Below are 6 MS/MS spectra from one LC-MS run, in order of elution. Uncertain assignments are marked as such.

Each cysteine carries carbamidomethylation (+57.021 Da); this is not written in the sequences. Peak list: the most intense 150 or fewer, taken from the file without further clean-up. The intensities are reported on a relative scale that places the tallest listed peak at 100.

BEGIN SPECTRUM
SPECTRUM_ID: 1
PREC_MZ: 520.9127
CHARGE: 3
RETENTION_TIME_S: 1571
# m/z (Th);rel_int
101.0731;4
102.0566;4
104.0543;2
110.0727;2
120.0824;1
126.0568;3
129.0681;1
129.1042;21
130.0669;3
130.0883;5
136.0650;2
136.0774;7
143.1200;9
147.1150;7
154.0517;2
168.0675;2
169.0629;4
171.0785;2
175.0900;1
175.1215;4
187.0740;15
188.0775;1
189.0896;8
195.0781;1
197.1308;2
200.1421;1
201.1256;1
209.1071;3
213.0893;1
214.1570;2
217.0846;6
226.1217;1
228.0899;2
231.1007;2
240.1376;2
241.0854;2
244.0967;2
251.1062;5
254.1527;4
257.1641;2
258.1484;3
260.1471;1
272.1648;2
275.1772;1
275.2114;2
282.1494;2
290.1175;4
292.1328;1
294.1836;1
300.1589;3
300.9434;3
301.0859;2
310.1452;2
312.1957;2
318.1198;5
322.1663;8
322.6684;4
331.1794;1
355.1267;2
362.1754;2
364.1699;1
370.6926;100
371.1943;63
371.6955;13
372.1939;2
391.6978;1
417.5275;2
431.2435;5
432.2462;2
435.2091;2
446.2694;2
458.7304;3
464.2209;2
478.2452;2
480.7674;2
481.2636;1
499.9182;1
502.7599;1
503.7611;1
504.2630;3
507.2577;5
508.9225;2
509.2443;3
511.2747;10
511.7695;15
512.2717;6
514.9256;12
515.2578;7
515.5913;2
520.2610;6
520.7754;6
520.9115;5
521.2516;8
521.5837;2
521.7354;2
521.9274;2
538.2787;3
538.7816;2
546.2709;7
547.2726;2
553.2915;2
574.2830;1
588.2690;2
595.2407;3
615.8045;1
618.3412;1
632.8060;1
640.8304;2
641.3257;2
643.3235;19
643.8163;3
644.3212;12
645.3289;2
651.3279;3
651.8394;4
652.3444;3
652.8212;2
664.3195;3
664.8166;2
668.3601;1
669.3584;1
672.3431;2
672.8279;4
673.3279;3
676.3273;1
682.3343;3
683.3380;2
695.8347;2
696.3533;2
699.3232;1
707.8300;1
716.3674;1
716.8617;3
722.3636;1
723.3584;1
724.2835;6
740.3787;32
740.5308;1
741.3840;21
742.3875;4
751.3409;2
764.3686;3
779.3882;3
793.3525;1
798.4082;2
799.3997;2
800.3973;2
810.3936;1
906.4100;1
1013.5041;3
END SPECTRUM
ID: SENKEYQEM(ox)MKK
How sure: 50%
Next best: SENKEYQEMM(ox)KK (confidence 40%)
The peaks do not settle the modification site.
Measured neutral mass: 1559.716 Da
Ions assigned, taking the likeliest candidate: y1 (147.1150); y2 (275.2114); y4 (553.2915); y5 (682.3343); y6 (810.3936); y9^2 (615.8045); y10^2 (672.8279); b2 (217.0846); b5 (588.2690); b6 (751.3409); y1-H2O (129.1042); y1-NH3 (130.0883); y5-H2O (664.3195); y10-CH4SO^2 (640.8304); a2 (189.0896); parent^3 (520.9115); Imm-Q (101.0731); Imm-E (102.0566); Imm-M (104.0543); Imm-Y (136.0774); y10^2 iso1 (673.3279); y5 iso1 (683.3380)

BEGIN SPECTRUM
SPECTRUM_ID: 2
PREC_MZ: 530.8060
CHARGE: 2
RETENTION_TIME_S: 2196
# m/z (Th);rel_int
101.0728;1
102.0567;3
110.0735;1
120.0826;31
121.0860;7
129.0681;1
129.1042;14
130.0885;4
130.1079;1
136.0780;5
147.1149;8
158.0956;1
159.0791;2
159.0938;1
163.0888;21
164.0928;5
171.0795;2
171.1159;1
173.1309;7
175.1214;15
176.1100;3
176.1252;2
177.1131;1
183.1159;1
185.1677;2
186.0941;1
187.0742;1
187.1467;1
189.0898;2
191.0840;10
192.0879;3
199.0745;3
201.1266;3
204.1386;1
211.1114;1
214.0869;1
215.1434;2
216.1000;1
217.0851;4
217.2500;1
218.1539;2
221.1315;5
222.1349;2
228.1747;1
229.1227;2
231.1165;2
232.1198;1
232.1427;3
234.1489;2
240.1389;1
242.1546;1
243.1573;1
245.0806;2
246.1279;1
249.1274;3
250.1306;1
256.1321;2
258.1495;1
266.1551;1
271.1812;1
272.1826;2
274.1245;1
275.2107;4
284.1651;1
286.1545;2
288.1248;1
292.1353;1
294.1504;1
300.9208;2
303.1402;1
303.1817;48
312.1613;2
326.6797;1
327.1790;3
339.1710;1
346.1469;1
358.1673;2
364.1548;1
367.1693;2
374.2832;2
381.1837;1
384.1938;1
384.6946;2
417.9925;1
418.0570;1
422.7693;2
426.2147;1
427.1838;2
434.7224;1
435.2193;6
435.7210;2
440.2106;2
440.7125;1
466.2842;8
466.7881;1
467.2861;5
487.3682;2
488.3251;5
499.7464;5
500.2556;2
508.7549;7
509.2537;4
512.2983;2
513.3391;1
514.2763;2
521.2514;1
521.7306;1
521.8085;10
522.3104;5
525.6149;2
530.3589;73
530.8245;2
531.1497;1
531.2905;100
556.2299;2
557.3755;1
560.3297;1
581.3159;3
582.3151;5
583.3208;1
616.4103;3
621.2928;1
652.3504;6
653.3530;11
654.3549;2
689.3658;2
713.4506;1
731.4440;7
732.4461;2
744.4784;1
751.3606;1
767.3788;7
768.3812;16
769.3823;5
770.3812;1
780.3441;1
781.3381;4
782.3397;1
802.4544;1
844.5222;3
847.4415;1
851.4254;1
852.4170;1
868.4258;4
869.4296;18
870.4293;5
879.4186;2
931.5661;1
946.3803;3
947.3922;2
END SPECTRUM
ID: ESIDEIVKK
How sure: 99%
Next best: none
Error: +15.3 ppm; Intensity explained: 17%; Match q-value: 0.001; Measured neutral mass: 1059.597 Da
Ions assigned: y1 (147.1149); y2 (275.2107); y3 (374.2832); y4 (487.3682); y5 (616.4103); y6 (731.4440); y7 (844.5222); y7^2 (422.7693); y8 (931.5661); y8^2 (466.2842); b2 (217.0851); y1-H2O (129.1042); y1-NH3 (130.0885); b2-H2O (199.0745); b3-H2O (312.1613); b4-H2O (427.1838); b5-H2O (556.2299); b7-H2O (768.3812); a1 (102.0567); a2 (189.0898); parent-H2O^2 (521.8085); y1-H2O iso1 (130.1079); y8^2 iso1 (466.7881); parent-H2O^2 iso1 (522.3104); y6 iso1 (732.4461); b7-H2O iso1 (769.3823); b7-H2O iso2 (770.3812)

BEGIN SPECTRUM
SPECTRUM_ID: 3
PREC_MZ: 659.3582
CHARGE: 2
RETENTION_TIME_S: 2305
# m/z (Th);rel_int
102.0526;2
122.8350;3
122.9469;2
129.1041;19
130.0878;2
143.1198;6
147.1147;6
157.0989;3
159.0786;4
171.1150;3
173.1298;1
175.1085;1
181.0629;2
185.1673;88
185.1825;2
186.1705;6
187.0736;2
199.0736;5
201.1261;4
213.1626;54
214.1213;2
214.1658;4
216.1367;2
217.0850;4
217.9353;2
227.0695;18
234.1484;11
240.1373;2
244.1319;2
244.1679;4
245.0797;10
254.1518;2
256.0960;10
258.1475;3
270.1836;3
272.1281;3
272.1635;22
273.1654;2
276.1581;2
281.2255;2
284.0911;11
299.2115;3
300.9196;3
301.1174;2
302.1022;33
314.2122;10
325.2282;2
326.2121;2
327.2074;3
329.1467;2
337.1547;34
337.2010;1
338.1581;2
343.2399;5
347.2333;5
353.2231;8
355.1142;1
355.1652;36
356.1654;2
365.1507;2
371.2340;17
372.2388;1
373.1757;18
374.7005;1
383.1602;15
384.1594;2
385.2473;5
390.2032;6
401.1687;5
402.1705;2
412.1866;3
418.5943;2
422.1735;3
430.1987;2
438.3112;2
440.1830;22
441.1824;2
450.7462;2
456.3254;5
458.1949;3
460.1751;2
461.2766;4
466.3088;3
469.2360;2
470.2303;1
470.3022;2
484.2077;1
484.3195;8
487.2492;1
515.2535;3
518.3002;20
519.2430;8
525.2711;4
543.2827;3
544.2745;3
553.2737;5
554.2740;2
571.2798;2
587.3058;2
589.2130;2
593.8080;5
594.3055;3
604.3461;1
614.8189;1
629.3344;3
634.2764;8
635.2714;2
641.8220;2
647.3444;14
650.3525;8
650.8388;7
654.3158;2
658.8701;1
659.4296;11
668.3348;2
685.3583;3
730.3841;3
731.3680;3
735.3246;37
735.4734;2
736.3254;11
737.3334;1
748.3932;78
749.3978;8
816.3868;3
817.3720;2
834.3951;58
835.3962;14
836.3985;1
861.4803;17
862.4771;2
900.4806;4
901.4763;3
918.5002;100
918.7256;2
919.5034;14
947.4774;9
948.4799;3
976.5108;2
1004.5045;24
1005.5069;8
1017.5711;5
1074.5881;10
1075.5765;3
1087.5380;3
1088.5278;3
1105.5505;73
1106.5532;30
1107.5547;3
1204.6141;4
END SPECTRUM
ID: IVTGIVTDENEK
How sure: 99%
Next best: none
Error: +14.8 ppm; Intensity explained: 50%; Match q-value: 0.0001; Measured neutral mass: 1316.702 Da
Ions assigned: y1 (147.1147); y2 (276.1581); y3 (390.2032); y4 (519.2430); y5 (634.2764); y6 (735.3246); y7 (834.3951); y8 (947.4774); y9 (1004.5045); y10 (1105.5505); y10^2 (553.2737); y11 (1204.6141); b2 (213.1626); b3 (314.2122); b4 (371.2340); b5 (484.3195); y1-H2O (129.1041); y1-NH3 (130.0878); y2-H2O (258.1475); y3-NH3 (373.1757); y7-H2O (816.3868); y7-NH3 (817.3720); y10-H2O (1087.5380); y10-NH3 (1088.5278); y10-H2O^2 (544.2745); y11-H2O^2 (593.8080); b4-H2O (353.2231); b5-H2O (466.3088); a2 (185.1673); a4 (343.2399); a5 (456.3254); parent-H2O^2 (650.3525); parent-NH3^2 (650.8388); internal-GI-CO (143.1198); internal-TG (159.0786); internal-GI (171.1150); internal-VT-CO (173.1298); internal-TD-H2O (199.0736); internal-VT (201.1261); internal-TD (217.0850); internal-TGI-H2O (254.1518); internal-GIV (270.1836); internal-TGI (272.1635); internal-TDEN (460.1751); a2 iso1 (186.1705); b2 iso1 (214.1658); internal-TGI iso1 (273.1654); b4 iso1 (372.2388); y11-H2O^2 iso1 (594.3055); y6 iso1 (736.3254); y6 iso2 (737.3334); y7 iso1 (835.3962); y7 iso2 (836.3985); y8 iso1 (948.4799); y9 iso1 (1005.5069); y10 iso1 (1106.5532); y10 iso2 (1107.5547)
Probably co-isolated: EDGVGITEGNLSK, charge 2, m/z 659.84; its peaks: y2 (234.1484); b2 (245.0797); b3 (302.1022); y3 (347.2333); b4 (401.1687); b5 (458.1949); y4 (461.2766); y5 (518.3002); b6 (571.2798); y6 (647.3444); y7 (748.3932); y8 (861.4803); y9 (918.5002); y10 (1017.5711); y11 (1074.5881)

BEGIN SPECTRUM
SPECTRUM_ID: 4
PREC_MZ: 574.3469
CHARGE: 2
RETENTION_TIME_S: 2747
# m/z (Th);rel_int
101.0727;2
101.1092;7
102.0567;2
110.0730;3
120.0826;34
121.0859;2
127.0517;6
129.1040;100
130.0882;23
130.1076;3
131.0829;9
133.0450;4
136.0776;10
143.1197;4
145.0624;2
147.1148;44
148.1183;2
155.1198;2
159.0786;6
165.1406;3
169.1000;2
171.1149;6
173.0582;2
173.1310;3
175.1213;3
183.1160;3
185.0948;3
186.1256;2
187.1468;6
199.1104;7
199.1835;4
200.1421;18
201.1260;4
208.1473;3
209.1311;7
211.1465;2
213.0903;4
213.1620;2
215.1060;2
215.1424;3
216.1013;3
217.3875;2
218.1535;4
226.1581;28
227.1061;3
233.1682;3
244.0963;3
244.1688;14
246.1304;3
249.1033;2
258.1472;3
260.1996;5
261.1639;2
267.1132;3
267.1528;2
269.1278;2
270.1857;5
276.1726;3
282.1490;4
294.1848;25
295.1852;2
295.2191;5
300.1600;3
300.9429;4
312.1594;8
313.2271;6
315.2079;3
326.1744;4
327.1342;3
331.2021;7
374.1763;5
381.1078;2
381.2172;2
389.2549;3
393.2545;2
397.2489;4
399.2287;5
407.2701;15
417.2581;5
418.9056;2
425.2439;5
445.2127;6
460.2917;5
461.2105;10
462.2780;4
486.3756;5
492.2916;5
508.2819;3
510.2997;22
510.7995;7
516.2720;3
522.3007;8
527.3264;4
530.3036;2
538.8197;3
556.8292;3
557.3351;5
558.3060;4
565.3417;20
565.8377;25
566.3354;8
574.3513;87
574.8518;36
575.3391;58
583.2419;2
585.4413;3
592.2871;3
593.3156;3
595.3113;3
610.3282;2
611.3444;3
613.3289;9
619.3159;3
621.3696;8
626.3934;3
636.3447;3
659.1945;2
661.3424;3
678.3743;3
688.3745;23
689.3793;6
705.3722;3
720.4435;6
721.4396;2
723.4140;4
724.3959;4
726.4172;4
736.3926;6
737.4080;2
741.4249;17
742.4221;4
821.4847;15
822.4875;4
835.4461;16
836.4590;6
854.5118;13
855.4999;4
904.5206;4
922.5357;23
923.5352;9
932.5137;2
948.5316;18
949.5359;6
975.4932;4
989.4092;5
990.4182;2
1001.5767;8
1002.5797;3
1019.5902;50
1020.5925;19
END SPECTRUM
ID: KPTTVVDIFK
How sure: 99%
Next best: none
Error: +12.5 ppm; Intensity explained: 61%; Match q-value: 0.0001; Measured neutral mass: 1146.679 Da
Ions assigned: y1 (147.1148); y2 (294.1848); y3 (407.2701); y4 (522.3007); y5 (621.3696); y6 (720.4435); y7 (821.4847); y8 (922.5357); y9 (1019.5902); y9^2 (510.2997); b2 (226.1581); b5 (527.3264); b6 (626.3934); b7 (741.4249); b8 (854.5118); b9 (1001.5767); y1-H2O (129.1040); y1-NH3 (130.0882); y2-H2O (276.1726); y8-H2O (904.5206); b2-H2O (208.1473); b2-NH3 (209.1311); b7-H2O (723.4140); b7-NH3 (724.3959); b9-H2O^2 (492.2916); a1 (101.1092); parent-H2O^2 (565.3417); parent-NH3^2 (565.8377); parent^2 (574.3513); internal-PT-CO (171.1149); internal-TV-CO (173.1310); internal-TV-H2O (183.1160); internal-PT (199.1104); internal-TV (201.1260); internal-VD (215.1060); internal-IF-CO (233.1682); internal-IF (261.1639); internal-PTT-H2O (282.1490); internal-PTT (300.1600); internal-PTTV (399.2287); internal-PTTVVD (613.3289); Imm-F (120.0826); Imm-F iso1 (121.0859); y1-H2O iso1 (130.1076); y1 iso1 (148.1183); y2 iso1 (295.1852); y9^2 iso1 (510.7995); parent-NH3^2 iso1 (566.3354); parent^2 iso1 (574.8518); b7 iso1 (742.4221); y7 iso1 (822.4875); y8 iso1 (923.5352); b9 iso1 (1002.5797); y9 iso1 (1020.5925)
Probably co-isolated: AKLFPEFAPK, charge 2, m/z 574.34; its peaks: b2 (200.1421); y2 (244.1688); b3 (313.2271); y3 (315.2079); y4 (462.2780); y6 (688.3745); y7 (835.4461); y8 (948.5316)

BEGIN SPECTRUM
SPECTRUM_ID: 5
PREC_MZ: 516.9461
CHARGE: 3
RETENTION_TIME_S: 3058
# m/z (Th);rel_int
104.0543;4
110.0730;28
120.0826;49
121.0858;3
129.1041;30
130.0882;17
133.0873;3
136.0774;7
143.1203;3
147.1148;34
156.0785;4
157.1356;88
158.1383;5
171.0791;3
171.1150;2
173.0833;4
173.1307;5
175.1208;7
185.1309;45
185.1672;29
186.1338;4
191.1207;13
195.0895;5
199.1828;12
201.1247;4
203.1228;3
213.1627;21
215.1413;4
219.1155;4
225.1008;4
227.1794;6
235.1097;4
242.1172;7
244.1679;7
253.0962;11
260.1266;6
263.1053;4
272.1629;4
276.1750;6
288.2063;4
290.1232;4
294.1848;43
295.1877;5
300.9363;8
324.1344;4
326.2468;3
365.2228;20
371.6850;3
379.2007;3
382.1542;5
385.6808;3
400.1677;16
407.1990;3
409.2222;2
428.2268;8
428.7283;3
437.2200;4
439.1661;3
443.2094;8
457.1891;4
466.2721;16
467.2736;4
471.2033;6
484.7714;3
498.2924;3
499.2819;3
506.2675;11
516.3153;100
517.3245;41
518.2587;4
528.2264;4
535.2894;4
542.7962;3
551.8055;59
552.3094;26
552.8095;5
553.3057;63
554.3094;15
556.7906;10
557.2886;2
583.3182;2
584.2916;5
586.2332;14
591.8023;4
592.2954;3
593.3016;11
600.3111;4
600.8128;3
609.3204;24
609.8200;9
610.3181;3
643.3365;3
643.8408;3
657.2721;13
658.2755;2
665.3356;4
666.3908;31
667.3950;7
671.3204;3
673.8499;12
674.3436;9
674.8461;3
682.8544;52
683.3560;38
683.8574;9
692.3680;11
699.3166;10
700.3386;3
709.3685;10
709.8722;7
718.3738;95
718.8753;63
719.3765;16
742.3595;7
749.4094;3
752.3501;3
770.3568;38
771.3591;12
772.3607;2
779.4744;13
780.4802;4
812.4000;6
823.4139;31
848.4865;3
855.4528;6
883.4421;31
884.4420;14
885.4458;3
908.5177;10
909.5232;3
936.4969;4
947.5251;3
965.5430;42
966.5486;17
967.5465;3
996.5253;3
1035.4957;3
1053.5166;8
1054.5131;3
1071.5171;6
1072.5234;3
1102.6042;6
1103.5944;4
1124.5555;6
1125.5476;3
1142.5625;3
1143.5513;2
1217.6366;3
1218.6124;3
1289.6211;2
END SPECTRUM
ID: LAFDHGEIISTAFK
How sure: 99%
Next best: none
Error: +11.7 ppm; Intensity explained: 71%; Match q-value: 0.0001; Measured neutral mass: 1547.816 Da
Ions assigned: y1 (147.1148); y2 (294.1848); y3 (365.2228); y4 (466.2721); y5 (553.3057); y6 (666.3908); y7 (779.4744); y8 (908.5177); y9 (965.5430); y10 (1102.6042); y10^2 (551.8055); y11 (1217.6366); y11^2 (609.3204); y12^2 (682.8544); y13^2 (718.3738); b2 (185.1309); b5 (584.2916); b7 (770.3568); b7^2 (385.6808); b8 (883.4421); b9 (996.5253); y1-H2O (129.1041); y1-NH3 (130.0882); y2-H2O (276.1750); y5-H2O (535.2894); y9-H2O (947.5251); y10-H2O^2 (542.7962); y11-H2O^2 (600.3111); y12-H2O^2 (673.8499); y13-H2O^2 (709.3685); b7-H2O (752.3501); a2 (157.1356); a7 (742.3595); a8 (855.4528); internal-IS-CO (173.1307); internal-AF-CO (191.1207); internal-HG (195.0895); internal-II-CO (199.1828); internal-IS (201.1247); internal-AF (219.1155); internal-DH-CO (225.1008); internal-II (227.1794); internal-FD-CO (235.1097); internal-STA-H2O (242.1172); internal-DH (253.0962); internal-STA (260.1266); internal-FD (263.1053); internal-HGE (324.1344); internal-FDH (400.1677); internal-STAF (407.1990); internal-HGEI (437.2200); internal-DHGE (439.1661); internal-FDHG (457.1891); internal-AFDH (471.2033); Imm-H (110.0730); Imm-F (120.0826); Imm-F iso1 (121.0858); a2 iso1 (158.1383); b2 iso1 (186.1338); y2 iso1 (295.1877); y4 iso1 (467.2736); y10^2 iso1 (552.3094); y10^2 iso2 (552.8095); y5 iso1 (554.3094); y11-H2O^2 iso1 (600.8128); y11^2 iso1 (609.8200); y11^2 iso2 (610.3181); y6 iso1 (667.3950); y12^2 iso1 (683.3560); y12^2 iso2 (683.8574); y13-H2O^2 iso1 (709.8722); y13^2 iso1 (718.8753); y13^2 iso2 (719.3765); b7 iso1 (771.3591); b7 iso2 (772.3607); y7 iso1 (780.4802); b8 iso1 (884.4420); b8 iso2 (885.4458); y8 iso1 (909.5232); y9 iso1 (966.5486); y9 iso2 (967.5465)

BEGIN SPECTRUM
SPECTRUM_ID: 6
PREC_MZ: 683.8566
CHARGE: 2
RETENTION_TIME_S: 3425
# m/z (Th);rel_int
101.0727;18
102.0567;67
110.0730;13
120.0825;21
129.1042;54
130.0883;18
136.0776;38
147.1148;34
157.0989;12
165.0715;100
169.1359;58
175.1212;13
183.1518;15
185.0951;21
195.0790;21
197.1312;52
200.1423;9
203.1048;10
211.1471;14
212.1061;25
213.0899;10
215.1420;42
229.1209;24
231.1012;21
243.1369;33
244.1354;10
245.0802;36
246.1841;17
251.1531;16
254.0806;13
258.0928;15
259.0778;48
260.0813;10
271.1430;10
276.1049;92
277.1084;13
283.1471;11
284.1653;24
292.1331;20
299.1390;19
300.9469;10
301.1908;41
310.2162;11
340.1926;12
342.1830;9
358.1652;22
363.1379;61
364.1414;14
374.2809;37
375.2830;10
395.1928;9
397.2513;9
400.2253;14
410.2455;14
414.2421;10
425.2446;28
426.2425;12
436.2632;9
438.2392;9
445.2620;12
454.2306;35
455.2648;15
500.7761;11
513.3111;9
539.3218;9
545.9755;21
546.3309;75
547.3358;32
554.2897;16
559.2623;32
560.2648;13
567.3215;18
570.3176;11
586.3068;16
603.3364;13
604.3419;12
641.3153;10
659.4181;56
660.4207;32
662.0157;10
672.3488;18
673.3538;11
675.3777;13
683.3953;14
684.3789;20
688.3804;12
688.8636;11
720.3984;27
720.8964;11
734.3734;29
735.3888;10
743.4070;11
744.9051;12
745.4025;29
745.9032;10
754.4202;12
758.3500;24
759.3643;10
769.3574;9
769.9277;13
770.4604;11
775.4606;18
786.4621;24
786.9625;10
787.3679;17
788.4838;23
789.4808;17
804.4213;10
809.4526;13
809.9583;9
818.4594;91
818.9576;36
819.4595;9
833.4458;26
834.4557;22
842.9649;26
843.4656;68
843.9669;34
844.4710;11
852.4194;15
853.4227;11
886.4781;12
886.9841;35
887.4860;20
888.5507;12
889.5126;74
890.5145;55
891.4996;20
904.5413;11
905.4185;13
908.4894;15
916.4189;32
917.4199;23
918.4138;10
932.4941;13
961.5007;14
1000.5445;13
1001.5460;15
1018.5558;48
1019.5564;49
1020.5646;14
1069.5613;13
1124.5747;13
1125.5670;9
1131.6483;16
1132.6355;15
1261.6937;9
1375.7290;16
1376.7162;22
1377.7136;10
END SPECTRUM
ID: EIYQVMWEIR
How sure: 90%
Next best: none
Error: +17.2 ppm; Intensity explained: 11%; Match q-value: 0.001; Measured neutral mass: 1365.699 Da
Ions assigned: y1 (175.1212); y4 (603.3364); y5 (734.3734); y6 (833.4458); y7 (961.5007); y8 (1124.5747); b2 (243.1369); y3-NH3 (400.2253); y4-NH3 (586.3068); a1 (102.0567); a2 (215.1420); Imm-Q (101.0727); Imm-Y (136.0776); y6 iso1 (834.4557)
Probably co-isolated: M(ox)QSPVLDELETEIGDKVK, charge 3, m/z 683.02; its peaks: y1 (147.1148); y2 (246.1841); b2 (276.1049); b3 (363.1379); y3 (374.2809); y5 (546.3309); b5 (559.2623); y6 (659.4181); b6 (672.3488); y8 (889.5126); b8 (916.4189); y9 (1018.5558)

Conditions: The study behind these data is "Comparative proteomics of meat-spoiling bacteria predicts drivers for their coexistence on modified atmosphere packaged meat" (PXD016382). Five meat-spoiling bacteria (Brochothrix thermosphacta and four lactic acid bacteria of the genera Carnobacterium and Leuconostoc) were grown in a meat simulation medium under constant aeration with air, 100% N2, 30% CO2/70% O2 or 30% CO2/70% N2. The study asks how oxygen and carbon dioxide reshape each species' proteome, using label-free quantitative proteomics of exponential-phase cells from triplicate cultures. Digestion enzyme: trypsin. MS2 spectra: HCD, acquired on Q Exactive HF-X.